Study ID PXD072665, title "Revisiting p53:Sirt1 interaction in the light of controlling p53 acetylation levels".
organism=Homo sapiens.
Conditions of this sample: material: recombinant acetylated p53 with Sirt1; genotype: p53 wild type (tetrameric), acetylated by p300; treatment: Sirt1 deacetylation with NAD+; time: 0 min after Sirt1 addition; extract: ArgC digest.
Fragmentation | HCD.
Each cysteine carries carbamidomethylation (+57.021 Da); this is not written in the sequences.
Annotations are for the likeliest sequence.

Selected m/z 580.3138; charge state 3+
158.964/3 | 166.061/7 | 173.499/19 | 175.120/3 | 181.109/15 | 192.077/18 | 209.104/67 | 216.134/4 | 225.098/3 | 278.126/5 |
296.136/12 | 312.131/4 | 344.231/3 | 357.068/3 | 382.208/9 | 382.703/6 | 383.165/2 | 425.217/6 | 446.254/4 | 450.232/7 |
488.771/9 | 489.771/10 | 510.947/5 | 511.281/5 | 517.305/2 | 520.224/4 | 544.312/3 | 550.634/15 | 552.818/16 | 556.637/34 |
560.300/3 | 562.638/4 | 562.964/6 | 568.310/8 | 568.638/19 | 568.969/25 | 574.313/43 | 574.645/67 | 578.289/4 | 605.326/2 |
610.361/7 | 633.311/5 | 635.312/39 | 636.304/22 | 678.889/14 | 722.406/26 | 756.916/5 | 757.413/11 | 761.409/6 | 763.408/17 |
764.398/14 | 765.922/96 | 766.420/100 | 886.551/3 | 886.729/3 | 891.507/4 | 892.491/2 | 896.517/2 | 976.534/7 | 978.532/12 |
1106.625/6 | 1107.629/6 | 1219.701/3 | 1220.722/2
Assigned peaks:
175.120: y1
181.109: a2
209.104: b2
216.134: int(KS)
225.098: int(HS)
278.126: b3-H2O
296.136: b3
312.131: int(HSS)
344.231: int(KSK)
382.208: y7 2+
383.165: b4
425.217: int(SSHL)
446.254: y8 2+
450.232: y4
488.771: b9 2+
489.771: y9 2+
510.947: y14 3+
511.281: y14 3+ isotope
520.224: b5
552.818: b10 2+
556.637: y15 3+
574.313: parent-H2O 3+
574.645: parent-NH3 3+
578.289: y5
610.361: y11 2+
633.311: b6
635.312: y6
678.889: y12 2+
722.406: y13 2+
756.916: y14-H2O 2+
757.413: y14-NH3 2+
761.409: b7
763.408: y7
765.922: y14 2+
766.420: y14 2+ isotope
891.507: y8
976.534: b9
978.532: y9
1106.625: y10
1107.629: y10 isotope
1219.701: y11
Matches:
#1 AHSSHLKSKKGQSTSR: 0.99
PTMs: none
Share of listed intensity explained: 79%
Cleavages seen: 13 of 15
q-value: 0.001
Source protein: Cellular tumor antigen p53 (TP53, P04637)
Residues the ladder does not order: S13-S15